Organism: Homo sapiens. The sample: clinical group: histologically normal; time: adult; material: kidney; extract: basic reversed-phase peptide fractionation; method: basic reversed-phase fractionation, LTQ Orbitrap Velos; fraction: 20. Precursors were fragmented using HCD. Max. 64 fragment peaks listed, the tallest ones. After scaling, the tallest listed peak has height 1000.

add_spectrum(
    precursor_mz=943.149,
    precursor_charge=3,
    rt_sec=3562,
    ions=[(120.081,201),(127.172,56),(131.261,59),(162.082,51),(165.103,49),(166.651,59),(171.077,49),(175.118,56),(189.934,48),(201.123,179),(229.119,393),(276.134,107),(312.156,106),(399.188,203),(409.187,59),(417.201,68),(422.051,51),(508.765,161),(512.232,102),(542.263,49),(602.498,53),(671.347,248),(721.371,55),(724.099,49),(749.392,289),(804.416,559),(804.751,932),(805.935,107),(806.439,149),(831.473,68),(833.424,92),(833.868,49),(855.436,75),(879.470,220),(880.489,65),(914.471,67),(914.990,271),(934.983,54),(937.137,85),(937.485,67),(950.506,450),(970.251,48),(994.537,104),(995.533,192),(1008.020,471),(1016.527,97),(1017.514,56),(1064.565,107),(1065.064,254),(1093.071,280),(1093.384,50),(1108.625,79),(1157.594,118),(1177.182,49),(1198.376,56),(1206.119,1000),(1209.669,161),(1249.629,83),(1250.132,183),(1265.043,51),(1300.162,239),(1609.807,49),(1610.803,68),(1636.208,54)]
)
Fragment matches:
175.12  y1
1016.53  y10
508.77  y10^2
671.35  y13^2
749.39  y15^2
805.94  y16^2
879.47  y17^2
914.99  y18^2
950.51  y19^2
1008.02  y20^2
1064.57  y21^2
1093.07  y22^2
1157.59  y23^2
1206.12  y24^2
1249.63  y25^2
833.42  y25^3
1300.16  y26^2
229.12  b2
417.20  b4
312.16  b3-H2O
399.19  b4-H2O
201.12  a2
937.14  parent-H2O^3
512.23  internal-PEGLD
120.08  imm. F
806.44  y16^2+i
1065.06  y21^2+i
1250.13  y25^2+i
Matches:
  VQ(+0.98)TSPEGLDAAFIGVPLDTGTSNRPGAR [99%]
Monoisotopic mass: 2826.4148 Da
Matched intensity: 62%
Neutral mass: 2826.425 Da
Order taken from the database: V1-Q2, G14-V15, P16-D18, T19-A27